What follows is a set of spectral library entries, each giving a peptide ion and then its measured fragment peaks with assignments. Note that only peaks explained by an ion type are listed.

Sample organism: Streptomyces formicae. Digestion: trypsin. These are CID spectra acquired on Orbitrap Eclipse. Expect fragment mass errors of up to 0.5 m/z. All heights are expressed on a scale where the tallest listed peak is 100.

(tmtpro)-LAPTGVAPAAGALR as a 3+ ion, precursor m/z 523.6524
328.18 / 29 = y7++, 363.75 / 15 = y8++, 413.26 / 5 = y9++
416.29 / 10 = y4, 422.30 / 41 = b6++, 448.76 / 15 = b7-H2O++
457.87 / 100 = b7++, 487.27 / 6 = y5, 488.39 / 2 = y5 isotope
489.39 / 3 = b2, 541.81 / 2 = b9++, 577.42 / 10 = b10++
641.40 / 2 = b12++, 655.46 / 71 = y7, 656.40 / 13 = y7 isotope
687.50 / 2 = b4, 726.41 / 10 = y8, 727.44 / 3 = y8 isotope
744.48 / 7 = b5, 745.51 / 1 = b5 isotope, 843.55 / 5 = b6
844.57 / 2 = b6 isotope, 896.58 / 3 = b7-H2O, 914.61 / 10 = b7
915.55 / 3 = b7 isotope
Confidence: secure, 99%